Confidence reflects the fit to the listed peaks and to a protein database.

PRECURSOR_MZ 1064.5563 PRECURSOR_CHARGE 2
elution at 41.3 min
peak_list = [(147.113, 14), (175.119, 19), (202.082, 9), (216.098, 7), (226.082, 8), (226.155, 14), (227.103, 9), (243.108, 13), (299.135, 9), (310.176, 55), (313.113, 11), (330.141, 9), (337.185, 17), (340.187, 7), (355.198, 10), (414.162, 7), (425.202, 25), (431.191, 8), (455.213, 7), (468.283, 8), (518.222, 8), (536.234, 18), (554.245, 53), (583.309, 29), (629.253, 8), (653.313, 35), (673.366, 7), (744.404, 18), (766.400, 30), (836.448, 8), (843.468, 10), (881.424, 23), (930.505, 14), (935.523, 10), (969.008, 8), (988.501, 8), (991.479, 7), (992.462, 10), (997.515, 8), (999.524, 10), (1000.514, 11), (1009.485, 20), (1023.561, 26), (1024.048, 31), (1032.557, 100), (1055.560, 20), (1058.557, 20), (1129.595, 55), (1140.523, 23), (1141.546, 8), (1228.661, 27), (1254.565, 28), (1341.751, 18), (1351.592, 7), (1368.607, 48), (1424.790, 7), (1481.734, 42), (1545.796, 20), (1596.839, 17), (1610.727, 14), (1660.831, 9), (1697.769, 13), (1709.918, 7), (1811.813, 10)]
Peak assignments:
y(1) +R: 175.119
y(5): 673.366
y(6) +A: 744.404
y(7) +V: 843.468
y(8) +S: 930.505
y(9) +Q: 1058.557
y(10) +A: 1129.595
y(11) +V: 1228.661
y(12) +L: 1341.751
y(14) +GM[Oxidation]: 1545.796
y(15) +D: 1660.831
y(18)^2+ +PEL: 1000.514
b(2) +KP: 226.155
b(3) +E: 355.198
b(4) +L: 468.283
b(5) +D: 583.309
b(9): 999.524
y(13)-CH4SO: 1424.790
y(15)-CH4SO: 1596.839
y(16)-CH4SO: 1709.918
b(3)-H2O: 337.185
b(8)-CH4SO: 836.448
b(9)-CH4SO: 935.523
precursor-CH4SO^2+: 1032.557
precursor-H2O^2+: 1055.560
internal PEL: 340.187
internal PELD: 455.213
Putative peptide: KPELDGM[Oxidation]LVAQSVAQQLER, 99%
Modifications: oxidation on M7
Theoretical neutral mass: 2127.0994 Da
Bond coverage: 14 of 18
Order not shown by the fragments: G6-M7, Q15-E18
Further peaks fit a co-eluting peptide: TSQNSELNNMQDLVEDYK (2+), giving y(1) 147.113, y(2) 310.176, y(3) 425.202, b(4) 431.191, b(5) 518.222, y(4) 554.245, y(5) 653.313, y(6) 766.400, y(7) 881.424, y(8) 1009.485, y(9) 1140.523, y(10) 1254.565, y(11) 1368.607, y(13) 1610.727, y(14) 1697.769, y(15) 1811.813

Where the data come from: Digestion was done with trypsin. What were the spectra measured on? Q Exactive.